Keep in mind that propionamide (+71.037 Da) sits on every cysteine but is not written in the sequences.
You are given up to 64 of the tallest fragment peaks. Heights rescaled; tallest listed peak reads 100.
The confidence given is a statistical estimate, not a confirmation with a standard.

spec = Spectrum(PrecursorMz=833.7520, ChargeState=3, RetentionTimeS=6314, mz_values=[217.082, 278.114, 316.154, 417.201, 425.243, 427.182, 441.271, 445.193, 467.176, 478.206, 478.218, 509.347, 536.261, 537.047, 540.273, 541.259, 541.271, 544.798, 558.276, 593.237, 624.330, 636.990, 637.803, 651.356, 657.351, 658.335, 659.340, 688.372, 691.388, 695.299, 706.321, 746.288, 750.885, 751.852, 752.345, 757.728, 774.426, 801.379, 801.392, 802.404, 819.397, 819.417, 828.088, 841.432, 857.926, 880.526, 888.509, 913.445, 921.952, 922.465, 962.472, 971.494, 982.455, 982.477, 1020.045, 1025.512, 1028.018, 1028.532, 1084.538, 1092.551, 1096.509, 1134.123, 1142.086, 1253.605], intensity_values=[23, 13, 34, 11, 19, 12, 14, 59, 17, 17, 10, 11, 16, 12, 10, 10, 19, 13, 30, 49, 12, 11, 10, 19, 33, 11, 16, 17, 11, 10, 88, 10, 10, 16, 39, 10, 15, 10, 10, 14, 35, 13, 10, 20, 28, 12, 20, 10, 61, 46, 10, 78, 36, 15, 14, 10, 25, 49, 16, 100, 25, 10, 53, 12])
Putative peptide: SEVELVQLVIDGVNYLIDCER and a sodium ion in place of a proton (+21.982 Da), position not fixed by the fragments
Certainty: 90%
Protein match: Creatine kinase U-type, mitochondrial (CKMT1A, P12532); Position in protein: 378-398; Taxon: Homo sapiens; Measured neutral mass: 2498.234 Da
Fragment assignments: 217.082 b2 | 278.114 int NY | 316.154 b3 | 417.201 a4 | 427.182 b4-H2O | 441.271 int VELV | 445.193 b4 | 478.206 y3 | 540.273 b5-H2O | 558.276 b5 | 593.237 y4 | 657.351 b6 | 695.299 y11^2 | 706.321 y5 | 751.852 y12^2 | 801.379 y13^2 | 801.392 y6-H2O | 819.397 y6 | 828.088 precursor-NH3^3 | 857.926 y14^2 | 913.445 y15-NH3^2 | 921.952 y15^2 | 962.472 y16-H2O^2 | 971.494 y16^2 | 982.477 y7 | 1028.018 y17^2 | 1092.551 y18^2 | 1096.509 y8 | 1142.086 y19^2

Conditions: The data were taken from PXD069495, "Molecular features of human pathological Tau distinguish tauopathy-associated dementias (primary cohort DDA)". Sample species: Homo sapiens. The sample: material: cerebral cortex; clinical group: chronic traumatic encephalopathy; extract: sarkosyl-insoluble fraction. For digestion, trypsin was used. Instrument = timsTOF Pro.